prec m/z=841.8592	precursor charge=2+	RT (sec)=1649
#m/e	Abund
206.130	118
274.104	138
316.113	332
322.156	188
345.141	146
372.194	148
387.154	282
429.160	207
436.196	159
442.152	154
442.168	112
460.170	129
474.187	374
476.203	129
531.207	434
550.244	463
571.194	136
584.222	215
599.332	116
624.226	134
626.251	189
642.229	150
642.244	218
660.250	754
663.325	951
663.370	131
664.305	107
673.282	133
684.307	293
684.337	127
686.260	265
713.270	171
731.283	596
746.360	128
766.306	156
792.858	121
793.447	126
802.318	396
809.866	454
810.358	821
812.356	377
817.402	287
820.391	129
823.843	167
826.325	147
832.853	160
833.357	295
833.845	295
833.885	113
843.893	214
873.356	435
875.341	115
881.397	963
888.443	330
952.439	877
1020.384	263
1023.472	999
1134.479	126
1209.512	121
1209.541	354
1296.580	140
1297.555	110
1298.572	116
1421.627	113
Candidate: AEDASGEAAAM[Oxidation]LNNM[Oxidation]R (0.99)
Chemical formula: C64H107N21O28S2
Calculated mass: 1681.7036 Da
Precursor mass error: +0.2 ppm
Share of listed intensity explained: 70%
Bond coverage: 12 of 15
Source protein: Solute carrier family 12 member 5 (SLC12A5, Q9H2X9)
Location: 239-254
Organism: Homo sapiens
Neutral mass: 1681.704 Da
Order not fixed by the main ion series: A1-D3, M15-R16
Ion assignments:
m/z 1023.472: y9
m/z 881.397: y7
m/z 663.325: y5
m/z 952.439: y8
m/z 810.358: y6
m/z 660.250: b7
m/z 731.283: b8
m/z 550.244: y4
m/z 809.866: parent-CH4SO++
m/z 873.356: b10
m/z 531.207: b6
m/z 802.318: b9
m/z 474.187: b5
m/z 1209.541: y11
m/z 316.113: b3
m/z 888.443: y8-CH4SO
m/z 833.357: parent-NH3++
m/z 684.307: y13++
m/z 817.402: y7-CH4SO
m/z 387.154: b4
m/z 1020.384: b11
m/z 322.156: y2
m/z 713.270: b8-H2O
m/z 832.853: parent-H2O++
m/z 436.196: y3
m/z 642.229: b7-H2O
m/z 345.141: int ASGE
m/z 1296.580: y12
m/z 274.104: int DAS
m/z 746.360: y6-CH4SO

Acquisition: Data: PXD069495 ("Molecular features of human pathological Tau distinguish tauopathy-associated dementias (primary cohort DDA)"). Sample source (organism): Homo sapiens. Sample conditions: material: cerebral cortex; clinical group: chronic traumatic encephalopathy; extract: sarkosyl-insoluble fraction. Enzyme: trypsin. Spectra were acquired on timsTOF Pro.